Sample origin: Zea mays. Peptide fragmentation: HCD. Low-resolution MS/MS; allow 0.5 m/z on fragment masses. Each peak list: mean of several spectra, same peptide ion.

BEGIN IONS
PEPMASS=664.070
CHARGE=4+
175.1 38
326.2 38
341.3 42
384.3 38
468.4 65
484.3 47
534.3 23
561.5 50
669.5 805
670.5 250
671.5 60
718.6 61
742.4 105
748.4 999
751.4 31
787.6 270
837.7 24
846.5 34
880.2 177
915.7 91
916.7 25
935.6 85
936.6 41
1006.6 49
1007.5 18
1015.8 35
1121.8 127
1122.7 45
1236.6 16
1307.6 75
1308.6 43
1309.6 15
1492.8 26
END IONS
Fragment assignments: y1 +R at 175.1; y7 at 669.5; y9 +HE at 935.6; y10 +A at 1006.6; y15^2 at 718.6; y16 +G at 1492.8; y18^2 +HE at 880.2; y19^2 +A at 915.7; y21^2 +AE at 1015.8; y23^2 +PD at 1121.8; y23^3 at 748.4; y3-NH3 at 326.2; a5 at 384.3; y23-H2O^3 or y23-NH3^3 at 742.4; y7 isotope at 670.5; y9 isotope at 936.6; y10 isotope at 1007.5
Call: AAVAVPDAEAHEGPSSGTAHEPSAAPAR
Confidence in the match: 0.90
Monoisotopic mass: 2652.2528 Da
Bonds covered: 10 of 27
Stretches of unproven order: A1-V5, P6-D7, A8-E9, H11-E12, P14-T18, H20-E21, P22-A27